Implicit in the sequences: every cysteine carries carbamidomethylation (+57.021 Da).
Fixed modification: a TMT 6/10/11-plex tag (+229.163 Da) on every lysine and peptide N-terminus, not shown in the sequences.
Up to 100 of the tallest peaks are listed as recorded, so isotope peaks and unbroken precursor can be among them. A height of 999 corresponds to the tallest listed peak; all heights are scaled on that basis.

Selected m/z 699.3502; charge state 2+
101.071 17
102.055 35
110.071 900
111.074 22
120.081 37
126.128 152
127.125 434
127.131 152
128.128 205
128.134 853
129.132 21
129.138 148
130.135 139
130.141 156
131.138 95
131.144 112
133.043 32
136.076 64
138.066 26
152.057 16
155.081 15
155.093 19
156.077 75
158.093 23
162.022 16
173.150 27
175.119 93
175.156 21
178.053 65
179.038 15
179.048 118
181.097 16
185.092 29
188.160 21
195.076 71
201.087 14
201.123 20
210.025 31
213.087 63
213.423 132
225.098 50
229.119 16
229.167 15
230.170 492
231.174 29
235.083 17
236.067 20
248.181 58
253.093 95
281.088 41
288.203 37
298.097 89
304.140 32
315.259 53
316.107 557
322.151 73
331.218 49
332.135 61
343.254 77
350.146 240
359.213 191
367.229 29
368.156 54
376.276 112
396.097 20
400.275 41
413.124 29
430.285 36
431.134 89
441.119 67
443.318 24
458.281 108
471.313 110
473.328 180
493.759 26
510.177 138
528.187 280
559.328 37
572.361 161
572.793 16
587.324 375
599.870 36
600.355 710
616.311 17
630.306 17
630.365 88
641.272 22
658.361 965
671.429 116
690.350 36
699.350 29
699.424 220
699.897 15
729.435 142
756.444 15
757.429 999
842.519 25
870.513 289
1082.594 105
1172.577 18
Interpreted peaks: y1 +C at 179.048 | y2 +H at 316.107 | y3 +D at 431.134 | y4 +P at 528.187 | y5 +I at 641.272 | b1 +E at 359.213 | b2 +V at 458.281 | b3 +E at 587.324 | b4 +A at 658.361 | b5 +V at 757.429 | b6 +I at 870.513 | b8 +PD at 1082.594 | y2-H2O at 298.097 | y3-H2O at 413.124 | y4-H2O at 510.177 | a1 at 331.218 | a2 at 430.285 | a3 at 559.328 | a4 at 630.365 | a5 at 729.435 | a6 at 842.519 | prec-H2O 2+ at 690.350 | prec 2+ at 699.350 | int. PD-CO at 185.092 | int. EA at 201.087 | int. VE-CO at 201.123 | int. PD at 213.087 | int. DH-CO at 225.098 | int. VE at 229.119 | int. DH at 253.093 | int. PDH at 350.146 | imm. E at 102.055 | imm. H at 110.071 | imm. C(cam) at 133.043 | intact tag at 230.170 | reporter ion at 126.128 | reporter ion at 127.125 | reporter ion at 127.131 | reporter ion at 128.128 | reporter ion at 128.134 | reporter ion at 129.132 | reporter ion at 129.138 | reporter ion at 130.135 | reporter ion at 130.141 | reporter ion at 131.138 | reporter ion at 131.144 | imm. H 13C at 111.074 | intact tag 13C at 231.174
Rank 1: EVEAVIPDHC 99%
Molecular formula: C57[13C]4H97N14[15N]O20S
Error: -0.1 ppm
From protein: Trifunctional enzyme subunit alpha, mitochondrial (HADHA, P40939)
Position in protein: 461-470
Organism: Homo sapiens
Precursor neutral mass: 1396.686 Da
Specificity: one end was not made by the enzyme
Residues the ladder does not order: none

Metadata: Taxonomy: Homo sapiens. Sample details: material: esophageal biopsy; multiplexed: Barrett's esophagus, paired adjacent normal and non-Barrett's control biopsies. Digested with trypsin. Note that the instrument was Q Exactive HF-X. Processing: isotope clusters collapsed and converted to charge 1; other peaks left as measured.